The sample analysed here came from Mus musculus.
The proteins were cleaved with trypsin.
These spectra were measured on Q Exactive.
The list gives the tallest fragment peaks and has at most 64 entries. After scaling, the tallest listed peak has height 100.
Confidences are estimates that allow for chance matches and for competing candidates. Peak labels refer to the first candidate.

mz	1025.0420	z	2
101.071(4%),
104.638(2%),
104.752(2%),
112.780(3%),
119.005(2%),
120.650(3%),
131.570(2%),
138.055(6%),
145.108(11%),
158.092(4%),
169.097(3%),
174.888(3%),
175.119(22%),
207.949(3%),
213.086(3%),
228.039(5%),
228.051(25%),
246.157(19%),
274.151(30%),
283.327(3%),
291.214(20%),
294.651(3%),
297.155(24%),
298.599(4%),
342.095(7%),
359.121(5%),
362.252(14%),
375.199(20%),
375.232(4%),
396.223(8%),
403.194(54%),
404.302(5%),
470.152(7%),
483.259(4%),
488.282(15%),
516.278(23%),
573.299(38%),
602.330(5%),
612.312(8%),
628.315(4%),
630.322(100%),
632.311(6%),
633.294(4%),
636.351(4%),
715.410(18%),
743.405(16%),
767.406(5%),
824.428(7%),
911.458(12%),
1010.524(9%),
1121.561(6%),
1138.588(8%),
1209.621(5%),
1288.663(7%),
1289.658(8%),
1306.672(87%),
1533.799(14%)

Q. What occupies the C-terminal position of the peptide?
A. That is arginine (R).

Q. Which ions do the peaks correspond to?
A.
mz,ion
630.322,b5+
1306.672,y13+
403.194,b2+
573.299,b4+
274.151,b1+
297.155,internal-PAQ
516.278,b3+
175.119,y1+
375.199,a2+
246.157,a1+
715.410,a6+
743.405,b6+
488.282,a3+
1533.799,y16+
911.458,y9+
145.108,intact tag
1010.524,y10+
1138.588,y11+
612.312,b5-H2O+
1289.658,y13-NH3+
396.223,internal-PAQV
824.428,y8+
1288.663,y13-H2O+
1121.561,y11-NH3+
602.330,a5+
767.406,y7+
1209.621,y12+
375.232,y3+
483.259,internal-PAQVS
158.092,y1-NH3+
101.071,immonium Q
169.097,internal-PA

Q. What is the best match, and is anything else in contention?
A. [+144.1021]-EELGGIPAQVSGASFSSLR, probability 99%

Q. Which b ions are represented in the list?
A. b1, b2, b3, b4, b5 and b6.

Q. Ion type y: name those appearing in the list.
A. y1, y3, y7, y8, y9, y10, y11, y12, y13 and y16.